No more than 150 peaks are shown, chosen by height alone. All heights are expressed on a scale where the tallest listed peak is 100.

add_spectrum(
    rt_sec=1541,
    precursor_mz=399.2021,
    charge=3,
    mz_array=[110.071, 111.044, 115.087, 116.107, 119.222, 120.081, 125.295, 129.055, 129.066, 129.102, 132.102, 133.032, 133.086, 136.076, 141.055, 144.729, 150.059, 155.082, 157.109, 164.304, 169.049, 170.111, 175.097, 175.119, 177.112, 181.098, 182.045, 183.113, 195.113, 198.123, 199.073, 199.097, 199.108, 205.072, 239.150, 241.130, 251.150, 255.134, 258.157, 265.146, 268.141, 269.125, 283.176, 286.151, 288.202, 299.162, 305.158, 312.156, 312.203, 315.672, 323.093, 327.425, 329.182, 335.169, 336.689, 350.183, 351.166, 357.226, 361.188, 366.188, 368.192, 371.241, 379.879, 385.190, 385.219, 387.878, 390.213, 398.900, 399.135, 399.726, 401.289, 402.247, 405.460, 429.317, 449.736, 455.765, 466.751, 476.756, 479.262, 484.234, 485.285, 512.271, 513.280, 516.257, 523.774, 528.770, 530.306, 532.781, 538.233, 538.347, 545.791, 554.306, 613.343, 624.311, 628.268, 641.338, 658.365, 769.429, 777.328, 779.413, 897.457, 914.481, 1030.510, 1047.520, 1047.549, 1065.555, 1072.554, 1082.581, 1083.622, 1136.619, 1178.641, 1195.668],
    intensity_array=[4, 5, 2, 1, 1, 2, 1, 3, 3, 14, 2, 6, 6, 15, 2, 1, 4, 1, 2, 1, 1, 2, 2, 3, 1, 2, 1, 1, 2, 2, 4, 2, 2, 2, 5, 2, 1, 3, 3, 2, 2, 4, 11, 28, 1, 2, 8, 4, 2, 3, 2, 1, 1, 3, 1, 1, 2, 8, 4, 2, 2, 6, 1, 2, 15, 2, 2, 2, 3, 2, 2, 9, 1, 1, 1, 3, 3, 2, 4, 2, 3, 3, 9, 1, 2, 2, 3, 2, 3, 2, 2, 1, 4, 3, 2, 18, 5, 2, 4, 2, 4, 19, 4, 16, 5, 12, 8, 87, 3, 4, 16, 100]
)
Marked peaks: 136.076 [imm. Y], 150.059 [y1+], 258.157 [a2+], 268.141 [b2-H2O+], 269.125 [b2-NH3+], 286.151 [b2+], 357.226 [a3+], 368.192 [b3-NH3+], 385.219 [b3+], 466.751 [b7++], 485.285 [a4+], 513.280 [b4+], 523.774 [b8++], 538.233 [y4-NH3+], 613.343 [a5+], 624.311 [b5-NH3+], 641.338 [b5+], 769.429 [b6+], 914.481 [b7-H2O+]
Putative IDs:
- REVQQKYNM, probability 0.99
Modifications: none | Chemical formula: C50H82N16O16S | Error: +2.4 ppm | Matched intensity: 24% | From protein: Rho GTPase-activating protein 1 (ARHGAP1, Q07960) | Protein positions: 291-299 | Species: Homo sapiens | Measured neutral mass: 1194.584 Da

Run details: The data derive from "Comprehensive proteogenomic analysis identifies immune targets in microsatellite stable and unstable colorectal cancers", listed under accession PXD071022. The sample was sourced from Homo sapiens. Experimental condition: material: primary tumor tissue (large intestine); clinical group: colorectal adenocarcinoma; extract: HLA class I peptides (W6/32 immunoprecipitation). Which protease was used? None; the peptides were measured undigested. Mass spectrometer used: Orbitrap Ascend.